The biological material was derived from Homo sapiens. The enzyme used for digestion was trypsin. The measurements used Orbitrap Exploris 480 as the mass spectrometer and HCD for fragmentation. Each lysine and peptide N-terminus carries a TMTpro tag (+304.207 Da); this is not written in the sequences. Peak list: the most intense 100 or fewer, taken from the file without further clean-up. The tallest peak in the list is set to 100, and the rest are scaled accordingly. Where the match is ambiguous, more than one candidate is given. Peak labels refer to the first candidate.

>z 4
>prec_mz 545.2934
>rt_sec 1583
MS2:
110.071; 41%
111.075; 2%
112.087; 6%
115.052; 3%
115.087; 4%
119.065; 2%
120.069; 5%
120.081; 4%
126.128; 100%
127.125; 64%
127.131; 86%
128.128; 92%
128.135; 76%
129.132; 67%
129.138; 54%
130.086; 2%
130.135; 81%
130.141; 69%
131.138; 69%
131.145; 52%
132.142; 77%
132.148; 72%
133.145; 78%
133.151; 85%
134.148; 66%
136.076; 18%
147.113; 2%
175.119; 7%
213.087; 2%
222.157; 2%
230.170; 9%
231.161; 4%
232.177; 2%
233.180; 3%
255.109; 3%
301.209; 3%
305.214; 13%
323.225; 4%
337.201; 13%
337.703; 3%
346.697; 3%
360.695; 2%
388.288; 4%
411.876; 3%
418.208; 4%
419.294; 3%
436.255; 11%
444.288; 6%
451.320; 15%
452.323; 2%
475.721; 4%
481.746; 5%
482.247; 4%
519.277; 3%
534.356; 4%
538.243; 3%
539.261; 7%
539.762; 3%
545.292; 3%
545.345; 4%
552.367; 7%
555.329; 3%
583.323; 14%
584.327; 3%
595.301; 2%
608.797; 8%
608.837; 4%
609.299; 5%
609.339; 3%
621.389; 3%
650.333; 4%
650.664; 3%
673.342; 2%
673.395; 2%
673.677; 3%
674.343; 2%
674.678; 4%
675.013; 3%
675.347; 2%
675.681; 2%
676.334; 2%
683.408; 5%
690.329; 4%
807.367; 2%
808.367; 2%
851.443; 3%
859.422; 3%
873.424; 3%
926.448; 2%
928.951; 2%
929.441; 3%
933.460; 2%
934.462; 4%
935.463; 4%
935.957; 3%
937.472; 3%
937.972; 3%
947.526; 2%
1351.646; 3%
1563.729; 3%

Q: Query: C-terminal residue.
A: That is lysine (K).

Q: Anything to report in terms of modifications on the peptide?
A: No reportable modification.

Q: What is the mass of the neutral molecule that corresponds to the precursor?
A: 2177.144 Da. Working: subtract the proton mass 1.00728 from the m/z, then multiply by 4.

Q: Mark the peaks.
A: 451.320 is y1; 552.367 is y2; 683.408 is y3; 608.837 is y7++; 859.422 is y12++; 231.161 is b1++; 673.395 is b3; 337.201 is b3++; 481.746 is b6++; 539.261 is b7++; 411.876 is b8+++; 534.356 is y2-H2O; 608.797 is b8-NH3++; 690.329 is b9-NH3++; 545.292 is p++++; 112.087 is imm(R-NH3); 136.076 is imm(Y); 305.214 is whole tag; 126.128 is reporter ion; 127.125 is reporter ion; 127.131 is reporter ion; 128.128 is reporter ion; 128.135 is reporter ion; 129.132 is reporter ion; 129.138 is reporter ion; 130.135 is reporter ion; 130.141 is reporter ion; 131.138 is reporter ion; 131.145 is reporter ion; 132.142 is reporter ion; 132.148 is reporter ion; 133.145 is reporter ion; 133.151 is reporter ion; 134.148 is reporter ion; 337.703 is b3++ M+1; 452.323 is y1 M+1; 482.247 is b6++ M+1; 539.762 is b7++ M+1; 609.299 is b8-NH3++ M+1; 609.339 is y7++ M+1

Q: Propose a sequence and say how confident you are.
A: RPDSSDDRYVMTK
Posterior probability: 99%

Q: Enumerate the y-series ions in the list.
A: y1, y2, y3, y7 and y12.

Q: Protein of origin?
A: Zinc finger RNA-binding protein (ZFR, Q96KR1), residues 718 to 730.